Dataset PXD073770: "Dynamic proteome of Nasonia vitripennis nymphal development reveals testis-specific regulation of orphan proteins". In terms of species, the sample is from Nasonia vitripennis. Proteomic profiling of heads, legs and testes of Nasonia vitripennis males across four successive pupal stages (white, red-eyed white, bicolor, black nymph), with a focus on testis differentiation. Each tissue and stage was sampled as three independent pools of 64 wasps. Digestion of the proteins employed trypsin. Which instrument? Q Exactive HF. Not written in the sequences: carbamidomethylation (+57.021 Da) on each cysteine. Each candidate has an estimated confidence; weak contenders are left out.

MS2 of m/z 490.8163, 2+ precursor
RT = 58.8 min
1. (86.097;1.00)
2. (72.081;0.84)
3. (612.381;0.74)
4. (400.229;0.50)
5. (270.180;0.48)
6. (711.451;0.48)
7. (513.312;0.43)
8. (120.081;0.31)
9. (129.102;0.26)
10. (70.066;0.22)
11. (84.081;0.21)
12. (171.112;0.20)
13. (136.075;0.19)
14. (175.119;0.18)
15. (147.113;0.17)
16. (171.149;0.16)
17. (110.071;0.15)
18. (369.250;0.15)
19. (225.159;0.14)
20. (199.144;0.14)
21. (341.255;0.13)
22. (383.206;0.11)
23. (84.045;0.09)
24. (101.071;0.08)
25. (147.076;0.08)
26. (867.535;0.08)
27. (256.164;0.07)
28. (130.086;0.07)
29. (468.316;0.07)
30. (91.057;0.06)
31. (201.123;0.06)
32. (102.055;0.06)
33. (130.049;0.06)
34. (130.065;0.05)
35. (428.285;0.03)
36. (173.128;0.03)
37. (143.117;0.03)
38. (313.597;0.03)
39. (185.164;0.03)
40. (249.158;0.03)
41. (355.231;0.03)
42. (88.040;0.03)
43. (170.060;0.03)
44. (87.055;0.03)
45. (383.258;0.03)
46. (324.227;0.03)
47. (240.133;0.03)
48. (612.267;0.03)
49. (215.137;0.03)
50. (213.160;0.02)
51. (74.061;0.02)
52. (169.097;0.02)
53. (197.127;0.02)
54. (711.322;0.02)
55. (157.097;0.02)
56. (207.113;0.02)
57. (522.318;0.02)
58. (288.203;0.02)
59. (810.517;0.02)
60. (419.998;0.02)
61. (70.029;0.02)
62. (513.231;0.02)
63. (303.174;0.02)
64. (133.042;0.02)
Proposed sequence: LGVVVLPGAR
Certainty: 0.99
PTMs: none; Calculated mass: 979.6179 Da; Explained intensity: 73%; Backbone bonds with an ion: 8 of 9; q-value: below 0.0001; Observed mass: 979.618 Da; Residues whose order the peaks leave open: G8-A9
Explained peaks: 175.119 y1 +R, 303.174 y3 +GA, 400.229 y4 +P, 513.312 y5 +L, 612.381 y6 +V, 711.451 y7 +V, 810.517 y8 +V, 867.535 y9 +G, 171.112 b2 +LG, 270.180 b3 +V, 369.250 b4 +V, 468.316 b5 +V, 383.206 y4-NH3, 143.117 a2, 341.255 a4, 129.102 internal GV-CO, 157.097 internal GV, 171.149 internal VV-CO, 185.164 internal VL-CO, 199.144 internal VV, 213.160 internal VL, 256.164 internal GVV, 355.231 internal GVVV, 70.066 imm. P, 72.081 imm. V, 86.097 imm. L/I